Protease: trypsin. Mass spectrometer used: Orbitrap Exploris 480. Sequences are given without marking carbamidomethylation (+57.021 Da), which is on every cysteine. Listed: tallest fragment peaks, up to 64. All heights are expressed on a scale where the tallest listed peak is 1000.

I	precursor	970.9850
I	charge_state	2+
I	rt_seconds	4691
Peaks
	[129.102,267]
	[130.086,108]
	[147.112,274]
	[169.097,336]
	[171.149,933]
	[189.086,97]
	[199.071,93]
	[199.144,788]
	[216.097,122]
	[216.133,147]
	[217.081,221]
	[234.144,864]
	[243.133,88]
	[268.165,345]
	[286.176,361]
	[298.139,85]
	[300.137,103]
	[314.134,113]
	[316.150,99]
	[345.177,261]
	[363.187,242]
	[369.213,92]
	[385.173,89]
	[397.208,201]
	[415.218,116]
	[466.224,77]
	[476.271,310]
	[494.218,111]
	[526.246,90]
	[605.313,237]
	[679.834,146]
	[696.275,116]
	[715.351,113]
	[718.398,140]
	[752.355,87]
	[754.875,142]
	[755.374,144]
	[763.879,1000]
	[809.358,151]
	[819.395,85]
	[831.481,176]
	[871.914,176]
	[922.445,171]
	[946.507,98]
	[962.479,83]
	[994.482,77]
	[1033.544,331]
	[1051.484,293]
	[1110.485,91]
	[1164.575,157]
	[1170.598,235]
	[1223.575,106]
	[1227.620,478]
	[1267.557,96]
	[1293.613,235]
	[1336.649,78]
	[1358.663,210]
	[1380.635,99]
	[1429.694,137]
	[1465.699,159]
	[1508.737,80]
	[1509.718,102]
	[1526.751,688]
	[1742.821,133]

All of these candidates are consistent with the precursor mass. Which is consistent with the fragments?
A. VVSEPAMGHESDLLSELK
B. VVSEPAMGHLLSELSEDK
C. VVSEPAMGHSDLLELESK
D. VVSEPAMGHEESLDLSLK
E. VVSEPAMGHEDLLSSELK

C (VVSEPAMGHSDLLELESK).

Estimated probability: 0.99
Assigned peaks:
  147.11 y1
  234.14 y2
  363.19 y3
  476.27 y4
  605.31 y5
  718.40 y6
  831.48 y7
  946.51 y8
  1033.54 y9
  1170.60 y10
  1227.62 y11
  1358.66 y12
  679.83 y12(2+)
  1429.69 y13
  715.35 y13(2+)
  1526.75 y14
  763.88 y14(2+)
  1742.82 y16
  871.91 y16(2+)
  199.14 b2
  286.18 b3
  415.22 b4
  1110.49 b11
  1223.58 b12
  1336.65 b13
  1465.70 b14
  129.10 y1-18
  130.09 y1-17
  216.13 y2-18
  345.18 y3-18
  1508.74 y14-18
  1509.72 y14-17
  754.88 y14-18(2+)
  819.40 y15-18(2+)
  268.17 b3-18
  397.21 b4-18
  171.15 a2
  962.48 p-17(2+)
  169.10 PA internal
  189.09 SE-28 internal
  199.07 SE-18 internal
  217.08 SE internal
  243.13 LE internal
  298.14 EPA internal
  300.14 PAM internal
  314.13 SEP internal
  316.15 VSE internal
  385.17 SEPA internal
  494.22 PAMGH internal
  755.37 y14-18(2+) isotope